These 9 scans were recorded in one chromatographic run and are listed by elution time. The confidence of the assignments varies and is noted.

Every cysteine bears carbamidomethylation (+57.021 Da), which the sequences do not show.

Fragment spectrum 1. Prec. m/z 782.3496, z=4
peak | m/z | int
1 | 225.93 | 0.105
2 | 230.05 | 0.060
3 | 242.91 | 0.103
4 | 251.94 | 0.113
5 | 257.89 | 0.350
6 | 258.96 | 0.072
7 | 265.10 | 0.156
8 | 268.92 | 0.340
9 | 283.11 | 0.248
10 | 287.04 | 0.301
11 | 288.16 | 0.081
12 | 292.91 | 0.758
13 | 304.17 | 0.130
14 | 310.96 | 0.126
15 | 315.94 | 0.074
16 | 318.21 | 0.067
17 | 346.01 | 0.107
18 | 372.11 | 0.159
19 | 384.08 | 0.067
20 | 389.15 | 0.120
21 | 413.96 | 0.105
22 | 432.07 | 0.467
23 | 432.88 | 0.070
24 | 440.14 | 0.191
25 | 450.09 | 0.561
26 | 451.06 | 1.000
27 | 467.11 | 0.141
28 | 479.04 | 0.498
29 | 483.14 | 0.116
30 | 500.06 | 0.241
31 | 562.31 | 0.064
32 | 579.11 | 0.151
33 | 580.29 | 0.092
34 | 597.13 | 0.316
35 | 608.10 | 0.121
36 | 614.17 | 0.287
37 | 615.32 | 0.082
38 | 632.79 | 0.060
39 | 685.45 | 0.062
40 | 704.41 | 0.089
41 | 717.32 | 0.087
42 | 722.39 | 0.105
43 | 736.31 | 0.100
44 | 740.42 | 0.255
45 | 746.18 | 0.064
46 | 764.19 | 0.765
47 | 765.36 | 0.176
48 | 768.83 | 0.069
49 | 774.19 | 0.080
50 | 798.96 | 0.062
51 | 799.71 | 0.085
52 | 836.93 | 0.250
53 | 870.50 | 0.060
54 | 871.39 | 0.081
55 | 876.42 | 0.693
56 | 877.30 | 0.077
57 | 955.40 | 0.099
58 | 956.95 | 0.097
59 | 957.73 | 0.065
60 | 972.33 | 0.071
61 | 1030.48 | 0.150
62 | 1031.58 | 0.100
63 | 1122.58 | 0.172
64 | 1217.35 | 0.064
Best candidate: AWNQPGNN[+0.9840]GQDRDPWGSSKPGGNSEGNGNK 0.55; AWNQPGN[+0.9840]NGQDRDPWGSSKPGGNSEGNGNK 0.10; AWNQPGNNGQDRDPWGSSKPGGNSEGN[+0.9840]GNK 0.10
Same sequence; the site is what is uncertain.
Assigned peaks (first sequence): 230.05 is a2, 257.89 is b2, 318.21 is y3, 372.11 is b3, 432.07 is y4, 432.88 is y4 isotope, 467.11 is y10^2, 483.14 is b4-NH3, 500.06 is b4, 579.11 is b5-H2O, 597.13 is b5, 836.93 is y17^2, 876.42 is y9 or y26^3, 972.33 is y19^2, 1030.48 is y11, 1031.58 is y11 isotope, 1122.58 is y22^2

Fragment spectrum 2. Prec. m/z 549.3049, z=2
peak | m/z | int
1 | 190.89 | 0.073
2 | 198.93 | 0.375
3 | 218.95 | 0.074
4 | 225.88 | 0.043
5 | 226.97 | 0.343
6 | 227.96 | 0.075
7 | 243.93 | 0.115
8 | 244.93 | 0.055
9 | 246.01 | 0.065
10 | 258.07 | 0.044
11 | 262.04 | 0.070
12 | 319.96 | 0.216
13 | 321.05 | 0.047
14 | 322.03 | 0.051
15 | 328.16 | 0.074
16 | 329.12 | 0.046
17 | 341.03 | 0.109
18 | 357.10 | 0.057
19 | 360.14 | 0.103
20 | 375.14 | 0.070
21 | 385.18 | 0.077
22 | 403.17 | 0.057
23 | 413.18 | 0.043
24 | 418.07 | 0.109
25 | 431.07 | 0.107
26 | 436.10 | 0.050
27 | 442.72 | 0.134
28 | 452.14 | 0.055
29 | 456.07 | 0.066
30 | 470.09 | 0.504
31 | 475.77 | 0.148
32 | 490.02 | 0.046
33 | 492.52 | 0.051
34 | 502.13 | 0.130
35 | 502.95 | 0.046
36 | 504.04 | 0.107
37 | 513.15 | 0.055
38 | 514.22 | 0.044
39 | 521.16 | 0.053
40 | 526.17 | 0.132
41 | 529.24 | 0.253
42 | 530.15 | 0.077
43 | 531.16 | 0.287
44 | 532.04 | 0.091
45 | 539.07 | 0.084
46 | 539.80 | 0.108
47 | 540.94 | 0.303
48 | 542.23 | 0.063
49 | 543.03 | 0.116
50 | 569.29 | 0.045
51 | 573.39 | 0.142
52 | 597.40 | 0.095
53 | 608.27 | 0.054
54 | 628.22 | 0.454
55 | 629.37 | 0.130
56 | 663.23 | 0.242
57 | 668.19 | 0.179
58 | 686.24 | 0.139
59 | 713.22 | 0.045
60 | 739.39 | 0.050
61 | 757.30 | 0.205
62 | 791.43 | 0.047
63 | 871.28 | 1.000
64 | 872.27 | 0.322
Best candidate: IINEVN[-17.0265]GISR 0.70
Assigned peaks: 198.93 is a2, 226.97 is b2, 243.93 is y2-H2O, 262.04 is y2, 341.03 is b3, 357.10 is y3-H2O, 375.14 is y3, 436.10 is y8^2, 452.14 is b4-H2O, 470.09 is b4, 529.24 is y5, 530.15 is y5 isotope, 569.29 is b5, 628.22 is y6, 629.37 is y6 isotope, 757.30 is y7, 871.28 is y8, 872.27 is y8 isotope

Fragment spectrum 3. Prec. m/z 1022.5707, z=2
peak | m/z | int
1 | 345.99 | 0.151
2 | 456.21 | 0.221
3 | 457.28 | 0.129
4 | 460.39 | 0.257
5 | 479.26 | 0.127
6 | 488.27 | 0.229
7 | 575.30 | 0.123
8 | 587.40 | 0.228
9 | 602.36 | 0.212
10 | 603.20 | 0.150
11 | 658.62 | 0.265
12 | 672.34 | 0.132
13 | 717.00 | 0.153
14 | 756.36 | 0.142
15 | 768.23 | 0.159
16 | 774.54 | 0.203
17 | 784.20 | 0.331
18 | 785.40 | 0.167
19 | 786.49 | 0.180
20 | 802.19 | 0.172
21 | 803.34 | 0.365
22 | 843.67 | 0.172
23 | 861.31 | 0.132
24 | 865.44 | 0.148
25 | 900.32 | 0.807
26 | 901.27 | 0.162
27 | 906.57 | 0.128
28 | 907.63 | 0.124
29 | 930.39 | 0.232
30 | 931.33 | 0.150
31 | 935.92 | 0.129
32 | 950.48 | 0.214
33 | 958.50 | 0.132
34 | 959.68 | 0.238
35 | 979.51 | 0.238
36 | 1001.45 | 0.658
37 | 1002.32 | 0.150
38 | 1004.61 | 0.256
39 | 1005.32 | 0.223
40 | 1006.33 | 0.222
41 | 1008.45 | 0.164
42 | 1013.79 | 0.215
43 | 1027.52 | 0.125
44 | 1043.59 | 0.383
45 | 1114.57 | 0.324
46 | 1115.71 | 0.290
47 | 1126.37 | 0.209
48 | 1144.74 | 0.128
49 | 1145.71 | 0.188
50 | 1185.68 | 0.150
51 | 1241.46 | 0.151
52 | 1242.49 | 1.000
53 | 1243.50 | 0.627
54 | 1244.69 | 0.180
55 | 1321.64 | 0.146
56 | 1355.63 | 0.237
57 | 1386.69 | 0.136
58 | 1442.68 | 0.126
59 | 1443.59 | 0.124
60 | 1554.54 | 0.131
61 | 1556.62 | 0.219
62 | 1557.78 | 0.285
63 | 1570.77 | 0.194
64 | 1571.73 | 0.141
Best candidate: [+26.0157]-KGYINSLGALTGGQALQQAK 0.65
Assigned peaks: 345.99 is y3, 456.21 is y4-H2O, 488.27 is b4, 587.40 is y5, 602.36 is b5, 672.34 is b6-NH3, 784.20 is b7-H2O, 786.49 is y7, 802.19 is b7, 900.32 is y9, 901.27 is y9 isotope, 930.39 is b9, 931.33 is b9 isotope, 1001.45 is y10, 1002.32 is y10 isotope, 1013.79 is parent-H2O^2, 1043.59 is b10, 1114.57 is y11, 1115.71 is y11 isotope, 1144.74 is b11, 1185.68 is y12, 1242.49 is y13, 1243.50 is y13 isotope, 1355.63 is y14, 1386.69 is b14, 1442.68 is y15, 1443.59 is y15 isotope, 1556.62 is y16, 1570.77 is b16, 1571.73 is b16 isotope

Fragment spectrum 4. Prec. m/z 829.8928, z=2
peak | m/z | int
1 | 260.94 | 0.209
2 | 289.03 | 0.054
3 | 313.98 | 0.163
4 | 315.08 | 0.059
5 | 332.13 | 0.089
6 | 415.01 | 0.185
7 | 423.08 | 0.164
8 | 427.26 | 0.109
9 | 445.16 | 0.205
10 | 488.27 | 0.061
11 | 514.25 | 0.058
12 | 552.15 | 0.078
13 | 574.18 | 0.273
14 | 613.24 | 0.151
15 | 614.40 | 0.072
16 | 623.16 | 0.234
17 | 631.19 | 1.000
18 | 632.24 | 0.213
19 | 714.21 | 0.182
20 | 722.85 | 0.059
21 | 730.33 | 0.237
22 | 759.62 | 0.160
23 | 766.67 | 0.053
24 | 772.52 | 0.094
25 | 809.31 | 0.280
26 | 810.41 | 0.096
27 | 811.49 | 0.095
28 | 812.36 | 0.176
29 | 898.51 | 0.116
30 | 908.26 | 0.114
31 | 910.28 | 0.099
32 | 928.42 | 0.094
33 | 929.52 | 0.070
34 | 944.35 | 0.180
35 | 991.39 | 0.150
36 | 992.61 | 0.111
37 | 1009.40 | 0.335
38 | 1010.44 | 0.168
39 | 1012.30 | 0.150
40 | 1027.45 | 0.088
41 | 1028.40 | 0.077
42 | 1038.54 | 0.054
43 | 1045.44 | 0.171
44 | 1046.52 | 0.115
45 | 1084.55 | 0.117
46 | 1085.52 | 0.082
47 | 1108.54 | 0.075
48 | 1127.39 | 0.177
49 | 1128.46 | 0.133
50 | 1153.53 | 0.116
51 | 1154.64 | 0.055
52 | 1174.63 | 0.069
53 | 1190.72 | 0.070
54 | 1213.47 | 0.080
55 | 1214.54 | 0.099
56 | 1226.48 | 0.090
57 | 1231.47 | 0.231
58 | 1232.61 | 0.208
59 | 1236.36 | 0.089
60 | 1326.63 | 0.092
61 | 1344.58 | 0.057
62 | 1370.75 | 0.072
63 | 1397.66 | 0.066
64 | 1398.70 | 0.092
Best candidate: [+26.0157]-DFGSVDNFKAEFEK 0.80
Assigned peaks: 260.94 is a2, 289.03 is b2, 415.01 is b4-H2O, 423.08 is y3, 514.25 is b5-H2O, 552.15 is y4, 623.16 is y5, 898.51 is y7, 908.26 is b8, 1012.30 is y8, 1127.39 is y9, 1128.46 is y9 isotope, 1226.48 is y10, 1236.36 is b11, 1370.75 is y12

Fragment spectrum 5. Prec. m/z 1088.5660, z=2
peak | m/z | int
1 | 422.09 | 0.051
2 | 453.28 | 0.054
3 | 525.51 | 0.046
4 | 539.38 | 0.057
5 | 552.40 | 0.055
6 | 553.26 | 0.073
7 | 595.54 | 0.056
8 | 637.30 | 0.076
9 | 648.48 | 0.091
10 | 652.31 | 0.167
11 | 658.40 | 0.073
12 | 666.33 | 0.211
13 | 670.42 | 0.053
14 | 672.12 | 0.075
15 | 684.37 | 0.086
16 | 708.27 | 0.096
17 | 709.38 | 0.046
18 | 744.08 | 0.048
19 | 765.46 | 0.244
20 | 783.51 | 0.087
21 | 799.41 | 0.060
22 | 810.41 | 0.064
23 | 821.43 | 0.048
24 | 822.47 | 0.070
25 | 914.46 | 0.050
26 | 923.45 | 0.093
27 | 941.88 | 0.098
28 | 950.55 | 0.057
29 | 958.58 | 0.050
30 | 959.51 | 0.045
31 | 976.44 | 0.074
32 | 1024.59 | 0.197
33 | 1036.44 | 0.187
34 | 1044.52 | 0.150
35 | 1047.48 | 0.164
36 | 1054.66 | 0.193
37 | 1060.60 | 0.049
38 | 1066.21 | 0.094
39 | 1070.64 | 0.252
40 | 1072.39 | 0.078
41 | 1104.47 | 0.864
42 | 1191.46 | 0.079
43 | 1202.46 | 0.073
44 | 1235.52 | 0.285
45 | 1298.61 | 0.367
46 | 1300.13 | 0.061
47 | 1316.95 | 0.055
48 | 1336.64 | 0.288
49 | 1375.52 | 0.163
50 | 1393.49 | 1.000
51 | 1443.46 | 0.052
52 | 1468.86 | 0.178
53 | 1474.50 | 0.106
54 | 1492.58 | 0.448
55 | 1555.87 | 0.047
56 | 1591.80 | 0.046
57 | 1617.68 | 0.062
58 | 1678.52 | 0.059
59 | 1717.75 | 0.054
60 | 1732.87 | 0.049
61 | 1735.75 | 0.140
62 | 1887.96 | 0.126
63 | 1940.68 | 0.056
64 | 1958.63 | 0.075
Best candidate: IITIGSVVGTMGN[-17.0265]GGQANYAAAK 0.70
Assigned peaks: 637.30 is y6, 666.33 is b7-H2O, 684.37 is b7, 708.27 is y7, 709.38 is y7 isotope, 765.46 is b8-H2O, 783.51 is b8, 822.47 is b9-H2O, 923.45 is b10-H2O, 950.55 is y10, 1044.52 is a11, 1047.48 is y11, 1054.66 is b11-H2O, 1072.39 is b11, 1104.47 is y12, 1235.52 is y13, 1336.64 is y14, 1375.52 is y15-H2O, 1393.49 is y15, 1468.86 is b16, 1474.50 is y16-H2O, 1492.58 is y16, 1591.80 is y17, 1717.75 is y19-H2O, 1735.75 is y19, 1887.96 is b20

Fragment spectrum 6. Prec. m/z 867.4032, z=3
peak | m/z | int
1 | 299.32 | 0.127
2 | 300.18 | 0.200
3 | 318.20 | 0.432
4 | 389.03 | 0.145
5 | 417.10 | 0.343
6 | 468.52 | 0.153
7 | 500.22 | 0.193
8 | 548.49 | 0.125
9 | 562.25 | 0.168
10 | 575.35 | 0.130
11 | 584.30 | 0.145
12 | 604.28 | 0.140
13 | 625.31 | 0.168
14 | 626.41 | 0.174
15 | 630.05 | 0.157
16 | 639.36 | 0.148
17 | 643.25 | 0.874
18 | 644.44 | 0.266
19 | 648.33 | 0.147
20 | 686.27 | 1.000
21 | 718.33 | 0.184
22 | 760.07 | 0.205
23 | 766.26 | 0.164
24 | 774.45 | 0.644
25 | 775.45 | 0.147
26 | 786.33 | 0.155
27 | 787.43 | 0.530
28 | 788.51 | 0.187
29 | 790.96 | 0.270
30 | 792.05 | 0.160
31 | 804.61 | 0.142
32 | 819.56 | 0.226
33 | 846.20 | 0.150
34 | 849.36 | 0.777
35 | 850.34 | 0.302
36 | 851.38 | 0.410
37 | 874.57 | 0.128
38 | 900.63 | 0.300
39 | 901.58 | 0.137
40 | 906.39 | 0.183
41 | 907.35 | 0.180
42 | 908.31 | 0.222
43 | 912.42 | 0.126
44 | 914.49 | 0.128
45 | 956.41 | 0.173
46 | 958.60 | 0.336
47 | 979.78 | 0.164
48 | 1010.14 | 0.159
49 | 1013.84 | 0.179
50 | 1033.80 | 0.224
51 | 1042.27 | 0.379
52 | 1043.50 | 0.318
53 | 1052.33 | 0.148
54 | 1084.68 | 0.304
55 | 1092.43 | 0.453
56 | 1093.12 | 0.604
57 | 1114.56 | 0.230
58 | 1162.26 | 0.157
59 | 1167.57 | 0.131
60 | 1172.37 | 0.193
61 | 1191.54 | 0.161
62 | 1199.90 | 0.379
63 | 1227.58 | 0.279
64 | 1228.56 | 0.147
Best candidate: TTDVTGTIELPEGVEM[+15.9949]VMPGDNIK + a calcium ion in place of two protons (+37.947 Da) (site open) 0.40
Assigned peaks: 300.18 is b3-H2O, 318.20 is b3, 417.10 is b4, 500.22 is b5-H2O, 575.35 is b6, 639.36 is b12-H2O^2, 643.25 is y6, 644.44 is y6 isotope, 648.33 is b12^2 or a7, 766.26 is y14^2, 774.45 is y7, 775.45 is y7 isotope, 790.96 is b15^2, 906.39 is y16^2, 956.41 is b9, 979.78 is b18^2, 1013.84 is y18^2, 1042.27 is y19^2, 1092.43 is y20^2, 1199.90 is y22^2, 1227.58 is b23^2

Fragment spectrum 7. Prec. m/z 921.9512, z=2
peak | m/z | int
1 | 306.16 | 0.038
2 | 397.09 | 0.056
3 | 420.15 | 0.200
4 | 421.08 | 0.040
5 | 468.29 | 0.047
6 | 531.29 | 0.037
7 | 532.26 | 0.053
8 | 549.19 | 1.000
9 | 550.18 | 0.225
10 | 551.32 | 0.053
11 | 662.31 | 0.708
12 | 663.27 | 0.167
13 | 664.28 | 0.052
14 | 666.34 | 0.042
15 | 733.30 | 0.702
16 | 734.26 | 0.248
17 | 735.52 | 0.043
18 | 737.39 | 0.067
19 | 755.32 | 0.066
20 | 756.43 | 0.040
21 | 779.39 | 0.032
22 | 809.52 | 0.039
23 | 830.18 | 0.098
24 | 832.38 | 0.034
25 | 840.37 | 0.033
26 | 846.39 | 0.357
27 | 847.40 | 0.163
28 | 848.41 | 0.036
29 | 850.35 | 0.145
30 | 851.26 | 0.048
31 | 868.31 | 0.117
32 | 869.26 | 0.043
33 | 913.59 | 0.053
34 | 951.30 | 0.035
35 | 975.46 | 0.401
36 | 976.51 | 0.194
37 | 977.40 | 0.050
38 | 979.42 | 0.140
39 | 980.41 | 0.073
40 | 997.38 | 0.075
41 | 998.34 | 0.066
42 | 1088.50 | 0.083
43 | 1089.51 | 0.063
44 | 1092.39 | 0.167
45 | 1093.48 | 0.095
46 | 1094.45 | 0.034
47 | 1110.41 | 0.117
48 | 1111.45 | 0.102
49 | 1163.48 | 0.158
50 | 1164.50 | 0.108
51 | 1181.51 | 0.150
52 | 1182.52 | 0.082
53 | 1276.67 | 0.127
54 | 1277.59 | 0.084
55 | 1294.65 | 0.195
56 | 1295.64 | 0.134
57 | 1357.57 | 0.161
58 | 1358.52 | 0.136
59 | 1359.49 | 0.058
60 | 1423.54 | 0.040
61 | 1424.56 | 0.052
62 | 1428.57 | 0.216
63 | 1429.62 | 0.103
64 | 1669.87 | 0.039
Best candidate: ALTEAN[-17.0265]GDIELAIENMR 0.70
Assigned peaks: 306.16 is y2, 397.09 is b4-H2O, 420.15 is y3, 421.08 is y3 isotope, 468.29 is b5-H2O, 531.29 is y4-H2O, 532.26 is y4-NH3, 549.19 is y4, 550.18 is y4 isotope, 662.31 is y5, 663.27 is y5 isotope, 733.30 is y6, 734.26 is y6 isotope, 737.39 is b8-H2O, 755.32 is b8, 756.43 is b8 isotope, 779.39 is y14^2, 830.18 is y15^2, 840.37 is a9, 846.39 is y7, 847.40 is y7 isotope, 850.35 is b9-H2O, 868.31 is b9, 869.26 is b9 isotope, 975.46 is y8, 976.51 is y8 isotope, 979.42 is b10-H2O, 997.38 is b10, 1088.50 is y9, 1089.51 is y9 isotope, 1092.39 is b11-H2O, 1110.41 is b11, 1111.45 is b11 isotope, 1163.48 is b12-H2O, 1181.51 is b12, 1182.52 is b12 isotope, 1276.67 is b13-H2O, 1294.65 is b13, 1295.64 is b13 isotope, 1357.57 is y12, 1358.52 is y12 isotope, 1423.54 is b14, 1428.57 is y13, 1429.62 is y13 isotope

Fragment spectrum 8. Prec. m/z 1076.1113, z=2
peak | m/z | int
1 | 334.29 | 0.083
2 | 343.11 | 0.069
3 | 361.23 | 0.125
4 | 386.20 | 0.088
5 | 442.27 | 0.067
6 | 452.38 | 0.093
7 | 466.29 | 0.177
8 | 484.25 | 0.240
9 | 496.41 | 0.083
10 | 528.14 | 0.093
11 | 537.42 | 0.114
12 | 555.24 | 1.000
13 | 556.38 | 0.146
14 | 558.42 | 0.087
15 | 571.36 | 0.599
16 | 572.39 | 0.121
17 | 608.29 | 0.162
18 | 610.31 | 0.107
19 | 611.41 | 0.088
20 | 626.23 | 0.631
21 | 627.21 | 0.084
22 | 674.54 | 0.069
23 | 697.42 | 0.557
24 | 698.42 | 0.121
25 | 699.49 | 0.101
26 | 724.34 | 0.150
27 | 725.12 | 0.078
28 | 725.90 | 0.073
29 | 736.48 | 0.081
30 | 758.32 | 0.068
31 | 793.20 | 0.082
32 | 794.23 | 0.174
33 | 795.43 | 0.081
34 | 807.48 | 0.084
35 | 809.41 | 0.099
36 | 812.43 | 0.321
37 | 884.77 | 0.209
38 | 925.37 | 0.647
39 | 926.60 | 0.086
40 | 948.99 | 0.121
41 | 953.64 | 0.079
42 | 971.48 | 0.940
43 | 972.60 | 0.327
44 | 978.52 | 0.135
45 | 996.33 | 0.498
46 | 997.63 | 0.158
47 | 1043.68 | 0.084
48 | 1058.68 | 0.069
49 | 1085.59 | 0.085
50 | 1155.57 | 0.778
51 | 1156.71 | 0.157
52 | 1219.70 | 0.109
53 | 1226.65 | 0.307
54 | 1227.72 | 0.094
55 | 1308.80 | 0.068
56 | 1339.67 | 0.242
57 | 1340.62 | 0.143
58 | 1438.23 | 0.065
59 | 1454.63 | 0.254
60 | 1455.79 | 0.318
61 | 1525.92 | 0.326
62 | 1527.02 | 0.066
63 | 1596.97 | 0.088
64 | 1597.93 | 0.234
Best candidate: [+27.9949]-LLDNAAADLAAISGQKPLITK 0.90
Precursor mass error: +6.2 ppm
Intensity explained: 76%
Bonds covered: 11 of 20
Protein's organism: Escherichia coli
Assigned peaks: 343.11 is y3-H2O, 361.23 is y3, 466.29 is b4-H2O, 484.25 is b4, 555.24 is b5, 556.38 is b5 isotope, 571.36 is y5, 572.39 is y5 isotope, 608.29 is b6-H2O, 626.23 is b6, 627.21 is b6 isotope, 697.42 is b7, 698.42 is b7 isotope, 794.23 is b8-H2O, 795.43 is b8-H2O isotope, 809.41 is y7-H2O, 812.43 is b8, 925.37 is b9, 948.99 is y19^2, 953.64 is y9-H2O, 971.48 is y9, 972.60 is y9 isotope, 978.52 is b10-H2O, 996.33 is b10, 1155.57 is y11, 1156.71 is y11 isotope, 1226.65 is y12, 1227.72 is y12 isotope, 1339.67 is y13, 1340.62 is y13 isotope, 1454.63 is y14, 1525.92 is y15, 1527.02 is y15 isotope, 1596.97 is y16

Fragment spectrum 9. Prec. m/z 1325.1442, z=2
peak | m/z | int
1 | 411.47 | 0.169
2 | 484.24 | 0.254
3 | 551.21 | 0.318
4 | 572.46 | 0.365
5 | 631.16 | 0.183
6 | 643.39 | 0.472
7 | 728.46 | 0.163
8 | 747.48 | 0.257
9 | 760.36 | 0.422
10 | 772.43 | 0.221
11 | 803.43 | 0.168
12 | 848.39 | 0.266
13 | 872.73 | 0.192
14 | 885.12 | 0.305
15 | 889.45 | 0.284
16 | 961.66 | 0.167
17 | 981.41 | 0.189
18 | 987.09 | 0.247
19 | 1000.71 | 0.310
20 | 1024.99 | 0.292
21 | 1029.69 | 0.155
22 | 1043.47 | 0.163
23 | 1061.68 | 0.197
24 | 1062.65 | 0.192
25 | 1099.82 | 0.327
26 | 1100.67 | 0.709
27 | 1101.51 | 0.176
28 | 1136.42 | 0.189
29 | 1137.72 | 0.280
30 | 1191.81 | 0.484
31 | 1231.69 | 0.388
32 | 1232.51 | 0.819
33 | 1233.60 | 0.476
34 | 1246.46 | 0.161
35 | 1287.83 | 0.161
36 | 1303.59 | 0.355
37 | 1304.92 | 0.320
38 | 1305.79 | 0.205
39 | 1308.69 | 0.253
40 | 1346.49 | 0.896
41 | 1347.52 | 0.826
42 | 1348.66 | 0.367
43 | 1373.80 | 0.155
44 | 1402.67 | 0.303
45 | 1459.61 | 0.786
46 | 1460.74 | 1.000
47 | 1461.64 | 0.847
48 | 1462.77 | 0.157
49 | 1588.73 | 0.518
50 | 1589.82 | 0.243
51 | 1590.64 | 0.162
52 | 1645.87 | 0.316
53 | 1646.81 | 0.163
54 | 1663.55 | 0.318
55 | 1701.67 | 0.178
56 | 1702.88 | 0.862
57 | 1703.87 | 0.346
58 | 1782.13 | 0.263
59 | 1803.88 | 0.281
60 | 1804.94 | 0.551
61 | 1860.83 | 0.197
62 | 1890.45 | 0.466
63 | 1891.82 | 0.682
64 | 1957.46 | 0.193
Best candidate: GDEPIFTSTLELDMNDVEASLAGPK 0.90
Precursor mass error: +8.0 ppm
Intensity explained: 37%
Bonds covered: 11 of 24
Protein's organism: Escherichia coli
Assigned peaks: 484.24 is a5, 572.46 is y6, 631.16 is a6, 643.39 is y7, 760.36 is b7, 772.43 is y8, 987.09 is y19-H2O^2, 1043.47 is b10-H2O, 1061.68 is b10, 1100.67 is y11, 1101.51 is y11 isotope, 1231.69 is y12, 1287.83 is y24-H2O^2, 1303.59 is b12, 1346.49 is y13, 1347.52 is y13 isotope, 1459.61 is y14, 1588.73 is y15, 1589.82 is y15 isotope, 1663.55 is b15, 1701.67 is y16, 1860.83 is b17-NH3

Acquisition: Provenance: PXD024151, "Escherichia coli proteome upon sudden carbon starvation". The sample was prepared from Escherichia coli. Cells lysed in urea/SDS with bead beating, reduced, alkylated, S-trap trypsin digestion, C18 desalting; nano reversed-phase C18 LC, 150 min gradient, LTQ Orbitrap Elite data-dependent top-20 CID. Recorded for this sample: material: cells. The proteins underwent trypsin digestion. The mass spectrometer used was LTQ Orbitrap Elite, with CID as the fragmentation method. Fragment tolerance: 0.5 m/z.